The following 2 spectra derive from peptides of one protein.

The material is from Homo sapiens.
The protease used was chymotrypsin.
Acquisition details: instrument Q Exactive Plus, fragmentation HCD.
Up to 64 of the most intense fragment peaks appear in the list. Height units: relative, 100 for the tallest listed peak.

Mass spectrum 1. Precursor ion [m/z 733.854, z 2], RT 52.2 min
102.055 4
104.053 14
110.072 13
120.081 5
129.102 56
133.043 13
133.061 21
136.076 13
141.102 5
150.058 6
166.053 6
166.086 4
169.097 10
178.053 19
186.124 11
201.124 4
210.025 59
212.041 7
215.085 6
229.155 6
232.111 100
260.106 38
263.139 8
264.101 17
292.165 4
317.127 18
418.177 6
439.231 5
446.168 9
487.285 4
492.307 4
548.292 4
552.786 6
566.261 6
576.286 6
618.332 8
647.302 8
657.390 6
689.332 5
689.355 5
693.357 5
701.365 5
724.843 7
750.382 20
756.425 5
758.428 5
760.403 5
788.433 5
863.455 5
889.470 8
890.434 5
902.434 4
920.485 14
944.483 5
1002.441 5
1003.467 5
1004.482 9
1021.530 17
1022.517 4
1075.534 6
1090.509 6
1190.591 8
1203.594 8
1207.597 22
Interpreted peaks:
  133.06 y1 +N
  264.10 y2 +M
  693.36 y6
  750.38 y7 +G
  863.46 y8 +I
  920.49 y9 +G
  1021.53 y10 +T
  1207.60 y12 +GE
  260.11 b2 +C[Carbamidomethyl]V
  317.13 b3 +G
  446.17 b4 +E
  902.43 b9
  1090.51 b11 +ST
  1203.59 b12 +L
  133.04 a1
  232.11 a2
  418.18 a4
  724.84 precursor-H2O 2+
  186.12 int. GK
  102.06 immonium E
  104.05 immonium M
Candidate sequences:
1. C[Carbamidomethyl]VGETGIGKSTLMN (99%)

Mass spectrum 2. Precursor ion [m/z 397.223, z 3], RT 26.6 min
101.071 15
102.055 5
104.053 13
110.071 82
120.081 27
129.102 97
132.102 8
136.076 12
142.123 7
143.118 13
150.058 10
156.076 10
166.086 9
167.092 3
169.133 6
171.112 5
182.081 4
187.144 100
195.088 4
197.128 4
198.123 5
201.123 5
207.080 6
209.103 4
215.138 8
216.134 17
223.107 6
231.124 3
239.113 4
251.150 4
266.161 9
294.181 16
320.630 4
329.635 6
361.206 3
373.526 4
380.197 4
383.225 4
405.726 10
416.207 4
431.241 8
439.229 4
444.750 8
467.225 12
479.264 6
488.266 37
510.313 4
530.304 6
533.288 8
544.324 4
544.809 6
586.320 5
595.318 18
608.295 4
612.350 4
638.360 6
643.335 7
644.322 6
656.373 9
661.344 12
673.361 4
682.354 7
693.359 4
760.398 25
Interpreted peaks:
  166.09 y1 +F
  294.18 y2 +K
  431.24 y3 +H
  544.32 y4 +L
  673.36 y5 +E
  760.40 y6 +S
  444.75 y7 2+ +K
  488.27 y8 2+ +S
  544.81 y9 2+ +I
  215.14 b2 +TI
  479.26 y8-H2O 2+
  197.13 b2-H2O
  187.14 a2
  198.12 int. SK-H2O
  201.12 int. IS
  216.13 int. SK
  251.15 int. LH
  266.16 int. HK
  467.23 int. SELH
  102.06 immonium E
  110.07 immonium H
  120.08 immonium F
Candidate sequences:
1. TISKSELHKF (99%)

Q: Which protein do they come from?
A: Septin-8 (SEPTIN8, Q92599).

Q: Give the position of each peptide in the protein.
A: CVGETGIGKSTLMN (49-62), TISKSELHKF (190-199).

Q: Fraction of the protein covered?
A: The sequence coverage is 24 of 483 residues, equal to 5%.